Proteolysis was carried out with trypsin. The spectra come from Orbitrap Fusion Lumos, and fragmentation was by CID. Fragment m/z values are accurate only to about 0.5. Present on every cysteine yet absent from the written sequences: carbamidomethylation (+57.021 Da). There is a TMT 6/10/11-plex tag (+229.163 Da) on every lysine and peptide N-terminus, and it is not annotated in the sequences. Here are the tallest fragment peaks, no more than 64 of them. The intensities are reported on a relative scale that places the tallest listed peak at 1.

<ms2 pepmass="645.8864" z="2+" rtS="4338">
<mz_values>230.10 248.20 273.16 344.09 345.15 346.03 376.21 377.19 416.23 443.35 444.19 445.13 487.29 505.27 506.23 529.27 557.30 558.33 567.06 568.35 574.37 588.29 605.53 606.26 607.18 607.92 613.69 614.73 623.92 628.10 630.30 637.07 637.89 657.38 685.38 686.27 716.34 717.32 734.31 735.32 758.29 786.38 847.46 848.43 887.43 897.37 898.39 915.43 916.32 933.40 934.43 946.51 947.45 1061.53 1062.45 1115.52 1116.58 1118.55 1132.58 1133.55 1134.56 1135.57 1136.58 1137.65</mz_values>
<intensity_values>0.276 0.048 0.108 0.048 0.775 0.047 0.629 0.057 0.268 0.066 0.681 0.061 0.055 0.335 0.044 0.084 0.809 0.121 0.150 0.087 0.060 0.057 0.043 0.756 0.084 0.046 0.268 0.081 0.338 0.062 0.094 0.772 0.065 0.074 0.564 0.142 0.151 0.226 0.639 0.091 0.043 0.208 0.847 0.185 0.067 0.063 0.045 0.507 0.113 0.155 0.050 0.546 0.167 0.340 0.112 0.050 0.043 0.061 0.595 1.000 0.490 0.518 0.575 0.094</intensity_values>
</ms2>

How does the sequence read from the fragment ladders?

The precursor appears at m/z 645.8864 with charge 2+; its neutral mass is 1289.758 Da.

y series read C-terminus first; origin at water plus a proton (19.018):
y1 376.21: +357.19 = K(+229.16)
y2 505.27: +129.06 = E
y3 606.26: +100.99 = T
y4 734.31: +128.05 = Q
y5 847.46: +113.15 = L/I
y6 946.51: +99.05 = V
Final y -> MH+: 344.26 = D with the terminal +229.16

b ladder, read from the N-terminal end, beginning with a proton (1.007):
b1 345.15: +344.14 = D with the terminal +229.16
b2 444.19: +99.04 = V
b3 557.30: +113.11 = L/I
b4 685.38: +128.08 = Q
b5 786.38: +101.00 = T
b6 915.43: +129.05 = E
End of the b ladder to MH+ - H2O: 357.32 = K(+229.16)

Calculated mass 1289.760 Da; matched peptide DVLQTEK. The mass differences alone cannot distinguish L from I.

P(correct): 0.99
Fragment assignments:
| m/z | ion |
|---|---|
| 847.46 | y5 |
| 557.30 | b3 |
| 345.15 | b1 |
| 637.07 | precursor-H2O++ |
| 606.26 | y3 |
| 444.19 | b2 |
| 734.31 | y4 |
| 376.21 | y1 |
| 685.38 | b4 |
| 946.51 | y6 |
| 915.43 | b6 |
| 505.27 | y2 |
| 416.23 | a2 |
| 717.32 | y4-NH3 |
| 786.38 | b5 |
| 848.43 | y5 iso1 |
| 947.45 | y6 iso1 |
| 716.34 | y4-H2O |
| 686.27 | b4 iso1 |
| 558.33 | b3 iso1 |
| 916.32 | b6 iso1 |
| 735.32 | y4 iso1 |
| 529.27 | a3 |
| 607.18 | y3 iso1 |
| 657.38 | a4 |
| 887.43 | a6 |
| 897.37 | b6-H2O |
| 445.13 | b2 iso1 |
| 588.29 | y3-H2O |
| 377.19 | y1 iso1 |
| 487.29 | y2-H2O |
| 506.23 | y2 iso1 |